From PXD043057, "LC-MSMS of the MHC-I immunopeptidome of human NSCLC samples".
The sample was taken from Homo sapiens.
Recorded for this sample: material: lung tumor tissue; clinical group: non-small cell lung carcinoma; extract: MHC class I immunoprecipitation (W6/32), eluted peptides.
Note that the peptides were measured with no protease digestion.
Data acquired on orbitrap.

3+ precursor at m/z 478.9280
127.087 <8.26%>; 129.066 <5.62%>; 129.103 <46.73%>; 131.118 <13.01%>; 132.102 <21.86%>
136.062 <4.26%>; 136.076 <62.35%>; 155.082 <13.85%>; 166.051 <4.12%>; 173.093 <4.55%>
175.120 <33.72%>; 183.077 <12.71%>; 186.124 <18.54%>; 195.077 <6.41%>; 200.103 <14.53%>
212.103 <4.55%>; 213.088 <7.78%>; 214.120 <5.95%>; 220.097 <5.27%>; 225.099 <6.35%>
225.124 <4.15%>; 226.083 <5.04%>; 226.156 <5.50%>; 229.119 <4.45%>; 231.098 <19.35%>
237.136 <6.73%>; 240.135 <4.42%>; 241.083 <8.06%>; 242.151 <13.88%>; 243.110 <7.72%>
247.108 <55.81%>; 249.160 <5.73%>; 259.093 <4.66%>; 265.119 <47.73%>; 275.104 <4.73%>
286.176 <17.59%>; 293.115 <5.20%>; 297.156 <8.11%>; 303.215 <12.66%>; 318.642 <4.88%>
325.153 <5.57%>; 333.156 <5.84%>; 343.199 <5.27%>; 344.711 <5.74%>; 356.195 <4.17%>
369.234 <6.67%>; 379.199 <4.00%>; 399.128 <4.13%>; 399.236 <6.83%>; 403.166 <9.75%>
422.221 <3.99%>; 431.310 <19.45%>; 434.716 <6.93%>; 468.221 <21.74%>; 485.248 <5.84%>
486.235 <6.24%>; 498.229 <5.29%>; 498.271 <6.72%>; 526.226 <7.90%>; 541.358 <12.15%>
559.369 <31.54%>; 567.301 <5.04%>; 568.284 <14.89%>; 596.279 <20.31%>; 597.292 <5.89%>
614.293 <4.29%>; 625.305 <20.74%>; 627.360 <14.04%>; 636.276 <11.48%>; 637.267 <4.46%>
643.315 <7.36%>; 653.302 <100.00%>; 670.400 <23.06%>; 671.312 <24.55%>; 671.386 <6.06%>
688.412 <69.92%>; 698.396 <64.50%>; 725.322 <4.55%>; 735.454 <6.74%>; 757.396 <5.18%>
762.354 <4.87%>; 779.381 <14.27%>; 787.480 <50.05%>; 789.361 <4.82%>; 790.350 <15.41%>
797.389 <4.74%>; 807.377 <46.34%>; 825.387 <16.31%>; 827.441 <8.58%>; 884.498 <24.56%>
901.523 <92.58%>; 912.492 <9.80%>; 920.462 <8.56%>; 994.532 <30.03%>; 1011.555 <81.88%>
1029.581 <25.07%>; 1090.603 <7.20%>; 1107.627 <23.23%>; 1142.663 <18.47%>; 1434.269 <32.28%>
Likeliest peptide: EYLQNVEQKKR
Reliability: high, 99%
Formula: C62H103N19O20; Calculated monoisotopic mass: 1433.7627 Da; Error: -0.4 ppm; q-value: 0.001; Protein's organism: Homo sapiens
Fragment ions:
ion	m/z
y1	175.120
y2	303.215
y3	431.310
y4	559.369
y5	688.412
y5++	344.711
y6	787.480
y7	901.523
y8	1029.581
y9	1142.663
b2	293.115
y4-H2O	541.358
y5-H2O	670.400
y5-NH3	671.386
y7-NH3	884.498
b2-H2O	275.104
a2	265.119
internal LQN	356.195
immonium Y	136.076